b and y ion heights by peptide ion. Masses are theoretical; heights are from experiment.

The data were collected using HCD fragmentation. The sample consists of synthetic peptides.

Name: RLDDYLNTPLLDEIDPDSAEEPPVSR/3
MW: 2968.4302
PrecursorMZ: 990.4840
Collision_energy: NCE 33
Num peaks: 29
175.12 70 y1
262.15 80 y2
278.17 50 y5++
385.22 70 b3
458.27 100 y4
496.25 60 b8++
500.25 190 b4
555.32 999 y5
592.28 80 y11++
663.31 80 b5
684.37 140 y6
776.39 150 b6
813.41 150 y7
884.45 100 y8
890.44 190 b7
971.48 260 y9
991.48 350 b8
1086.51 90 y10
1183.56 669 y11
1201.62 170 b10
1298.59 220 y12
1314.71 80 b11
1411.67 40 y13
1429.73 120 b12
1540.71 20 y14
1558.77 100 b13
1655.74 20 y15
1671.86 20 b14
1786.89 90 b15

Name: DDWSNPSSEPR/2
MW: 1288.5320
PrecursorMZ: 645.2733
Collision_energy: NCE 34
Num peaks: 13
175.12 90 y1
231.06 80 b2
272.17 390 y2
336.67 60 y6++
401.21 20 y3
417.14 90 b3
488.25 40 y4
504.17 40 b4
575.28 90 y5
672.33 999 y6
786.37 230 y7
873.41 330 y8
1059.49 20 y9

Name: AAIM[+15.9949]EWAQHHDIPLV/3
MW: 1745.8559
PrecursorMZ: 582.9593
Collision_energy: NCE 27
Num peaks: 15
118.09 220 y1
143.08 40 b2
231.17 40 y2
256.17 30 b3
328.22 190 y3
403.20 10 b4
532.24 10 b5
653.79 490 b11++
710.33 999 b12++
718.32 20 b6
746.36 40 y12++
758.85 190 b13++
802.90 60 y13++
815.40 270 b14++
1419.65 10 b12

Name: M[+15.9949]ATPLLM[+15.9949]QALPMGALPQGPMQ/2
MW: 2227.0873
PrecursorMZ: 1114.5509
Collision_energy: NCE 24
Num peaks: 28
147.08 30 y1
219.08 10 b2
278.12 10 y2
320.13 20 b3
375.17 90 y3
432.19 170 y4
530.26 20 b5
560.25 20 y5
643.35 40 b6
657.30 999 y6
770.39 100 y7
790.38 30 b7
841.42 20 y8
898.45 40 y9
918.44 30 b8
989.48 100 b9
1102.56 509 b10
1126.54 649 y11
1239.62 60 y12
1310.66 10 y13
1330.66 50 b12
1387.68 20 b13
1438.72 20 y14
1458.72 90 b14
1571.80 350 b15
1585.75 10 y15
1796.91 30 b17
1853.93 40 b18

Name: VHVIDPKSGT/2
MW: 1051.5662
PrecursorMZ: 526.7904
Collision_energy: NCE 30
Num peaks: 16
120.07 90 y1
177.09 10 y2
237.13 999 b2
264.12 10 y3
336.20 460 b3
392.21 30 y4
395.23 30 b7++
449.29 60 b4
467.26 20 b9++
477.26 290 y9++
489.27 989 y5
564.31 390 b5
604.29 80 y6
717.38 210 y7
816.45 400 y8
953.51 10 y9

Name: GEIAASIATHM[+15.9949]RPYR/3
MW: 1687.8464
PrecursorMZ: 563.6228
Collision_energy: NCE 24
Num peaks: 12
187.07 180 b2
300.16 200 b3
371.19 90 b4
442.23 40 b5
488.74 30 y7++
524.26 110 y8++
529.26 10 b6
580.80 90 y9++
624.32 370 y10++
659.84 609 y11++
695.36 999 y12++
751.90 340 y13++

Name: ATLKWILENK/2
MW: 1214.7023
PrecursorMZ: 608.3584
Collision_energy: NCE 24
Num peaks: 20
147.11 180 y1
173.09 100 b2
261.16 689 y2
286.18 40 b3
390.20 190 y3
414.27 150 b4
465.77 210 y7++
503.28 300 y4
522.32 500 y8++
535.31 20 b9++
572.84 190 y9++
600.35 340 b5
616.37 360 y5
713.43 310 b6
802.45 999 y6
826.52 320 b7
930.54 360 y7
955.56 589 b8
1043.62 170 y8
1069.60 140 b9

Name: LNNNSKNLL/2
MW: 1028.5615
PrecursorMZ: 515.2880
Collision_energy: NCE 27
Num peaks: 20
132.10 480 y1
228.13 759 b2
245.19 230 y2
336.18 20 b6++
342.18 100 b3
359.23 30 y3
393.20 190 b7++
401.72 40 y7++
449.74 250 b8++
456.22 70 b4
458.75 100 y8++
487.32 150 y4
543.25 70 b5
574.36 310 y5
671.35 400 b6
688.40 280 y6
785.39 999 b7
802.44 799 y7
898.47 390 b8
916.48 420 y8

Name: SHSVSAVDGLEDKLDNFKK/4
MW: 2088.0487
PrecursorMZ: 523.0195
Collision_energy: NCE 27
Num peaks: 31
147.11 40 y1
225.10 40 b2
285.14 20 b6++
312.13 10 b3
334.67 50 b7++
392.19 20 b8++
411.20 30 b4
417.23 20 y10+++
436.24 50 y11+++
446.77 10 y7++
474.58 130 y12+++
498.23 50 b5
504.28 70 y8++
507.60 40 y13+++
536.32 30 y4
560.29 80 y15+++
568.80 210 y9++
569.27 539 b6
625.34 80 y10++
651.35 30 y5
653.85 450 y11++
668.34 90 b7
711.37 999 y12++
760.90 90 y13++
764.43 20 y6
783.36 30 b8
796.42 10 y14++
839.94 30 y15++
840.38 70 b9
892.53 10 y7
1007.55 10 y8